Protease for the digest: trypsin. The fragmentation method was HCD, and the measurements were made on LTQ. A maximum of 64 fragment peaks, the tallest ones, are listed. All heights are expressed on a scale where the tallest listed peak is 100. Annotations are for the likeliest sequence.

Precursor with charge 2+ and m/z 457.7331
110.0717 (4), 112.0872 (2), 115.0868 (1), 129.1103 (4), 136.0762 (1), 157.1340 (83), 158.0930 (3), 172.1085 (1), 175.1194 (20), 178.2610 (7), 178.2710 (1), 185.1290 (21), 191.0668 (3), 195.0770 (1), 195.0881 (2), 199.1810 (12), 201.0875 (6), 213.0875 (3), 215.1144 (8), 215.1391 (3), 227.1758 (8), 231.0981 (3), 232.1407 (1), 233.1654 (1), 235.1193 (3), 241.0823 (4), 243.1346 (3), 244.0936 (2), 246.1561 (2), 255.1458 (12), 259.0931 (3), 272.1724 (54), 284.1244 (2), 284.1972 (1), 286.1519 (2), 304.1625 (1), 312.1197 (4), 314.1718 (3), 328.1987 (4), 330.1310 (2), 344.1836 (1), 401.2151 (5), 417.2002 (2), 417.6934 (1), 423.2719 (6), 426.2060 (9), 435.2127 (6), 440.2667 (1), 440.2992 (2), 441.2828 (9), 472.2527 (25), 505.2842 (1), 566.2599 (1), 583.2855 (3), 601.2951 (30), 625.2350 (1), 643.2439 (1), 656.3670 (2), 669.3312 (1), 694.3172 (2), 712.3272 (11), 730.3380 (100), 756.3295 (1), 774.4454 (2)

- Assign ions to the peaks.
  175.12 -> y1; 272.17 -> y2; 401.22 -> y3; 472.25 -> y4; 601.30 -> y5; 730.34 -> y6; 185.13 -> b2; 314.17 -> b3; 158.09 -> y1-NH3; 255.15 -> y2-NH3; 583.29 -> y5-H2O; 712.33 -> y6-H2O; 157.13 -> a2; 201.09 -> internal-EA; 215.14 -> internal-IE-CO; 231.10 -> internal-EE-CO; 241.08 -> internal-EE-H2O; 243.13 -> internal-IE; 259.09 -> internal-EE; 312.12 -> internal-EEA-H2O; 330.13 -> internal-EEA; 112.09 -> imm R-NH3

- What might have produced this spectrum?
  * AIEEAEPR 99%